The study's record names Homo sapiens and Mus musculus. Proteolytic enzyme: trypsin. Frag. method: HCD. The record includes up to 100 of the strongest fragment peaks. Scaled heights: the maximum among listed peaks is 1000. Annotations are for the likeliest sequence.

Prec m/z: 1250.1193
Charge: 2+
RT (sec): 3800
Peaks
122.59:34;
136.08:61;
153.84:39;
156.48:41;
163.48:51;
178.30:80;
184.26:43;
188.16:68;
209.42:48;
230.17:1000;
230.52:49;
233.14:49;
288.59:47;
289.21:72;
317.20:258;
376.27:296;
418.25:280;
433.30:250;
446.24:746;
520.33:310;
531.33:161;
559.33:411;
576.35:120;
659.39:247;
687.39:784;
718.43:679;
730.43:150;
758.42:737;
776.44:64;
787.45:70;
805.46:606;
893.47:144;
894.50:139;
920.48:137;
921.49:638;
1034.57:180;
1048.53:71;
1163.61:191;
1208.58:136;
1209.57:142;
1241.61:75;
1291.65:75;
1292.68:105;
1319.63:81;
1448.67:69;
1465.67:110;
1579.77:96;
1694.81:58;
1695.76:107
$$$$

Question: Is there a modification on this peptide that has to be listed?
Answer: Yes, namely a TMT 6/10/11-plex tag on the N-terminus, carbamidomethylation on C10 and a TMT 6/10/11-plex tag on K18.

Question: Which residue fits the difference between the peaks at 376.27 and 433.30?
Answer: Here the gap is 57.03, a match for glycine (G) with its residue mass of 57.02.

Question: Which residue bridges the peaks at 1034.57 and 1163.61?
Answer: Spacing 129.04 -> glutamate (E), residue mass 129.04.

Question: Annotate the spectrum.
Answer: 230.17 cleaved tag | 687.39 b4 | 446.24 b2 | 758.42 b5 | 718.43 y5 | 921.49 b6 | 805.46 y6 | 559.33 b3 | 520.33 y3 | 376.27 y1 | 418.25 a2 | 317.20 b1 | 433.30 y2 | 659.39 a4 | 1163.61 b8 | 1034.57 b7 | 531.33 a3 | 730.43 a5 | 920.48 y7 | 1208.58 y9 | 1465.67 y11 | 1579.77 b11 | 1241.61 prec-NH3²⁺ | 289.21 a1 | 787.45 y6-H2O | 136.08 immonium Y

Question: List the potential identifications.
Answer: [TMT6plex]-SELQAYIEQC[Carbamidomethyl]QDSPTSGK[TMT6plex]
Estimated confidence: high, 99%
Competing matches: none found

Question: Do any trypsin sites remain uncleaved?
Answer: No, none.

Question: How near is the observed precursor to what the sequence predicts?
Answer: Theoretical m/z 1250.1255; mass error -5.0 ppm.

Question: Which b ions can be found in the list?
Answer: b1, b2, b3, b4, b5, b6, b7, b8 and b11.